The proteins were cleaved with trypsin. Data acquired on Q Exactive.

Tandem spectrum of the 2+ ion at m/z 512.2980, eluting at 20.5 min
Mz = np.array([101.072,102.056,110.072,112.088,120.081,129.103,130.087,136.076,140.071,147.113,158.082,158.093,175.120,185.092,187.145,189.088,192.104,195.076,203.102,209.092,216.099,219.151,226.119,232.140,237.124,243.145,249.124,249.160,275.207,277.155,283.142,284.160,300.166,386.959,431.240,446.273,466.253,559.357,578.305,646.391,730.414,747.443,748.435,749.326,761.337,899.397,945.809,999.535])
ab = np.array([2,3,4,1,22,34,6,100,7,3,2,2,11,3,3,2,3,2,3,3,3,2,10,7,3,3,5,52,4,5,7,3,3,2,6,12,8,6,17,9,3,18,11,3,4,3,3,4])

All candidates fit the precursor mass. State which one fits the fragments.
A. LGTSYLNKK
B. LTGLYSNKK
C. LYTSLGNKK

C, i.e. LYTSLGNKK.

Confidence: 99%
Interpreted peaks: 129.10 is y1-H2O, 130.09 is y1-NH3, 136.08 is immonium Y, 147.11 is y1, 189.09 is int(TS), 243.15 is int(NK), 249.16 is a2, 275.21 is y2, 277.16 is b2, 300.17 is int(GNK), 446.27 is y4, 559.36 is y5, 646.39 is y6, 730.41 is y7-NH3, 747.44 is y7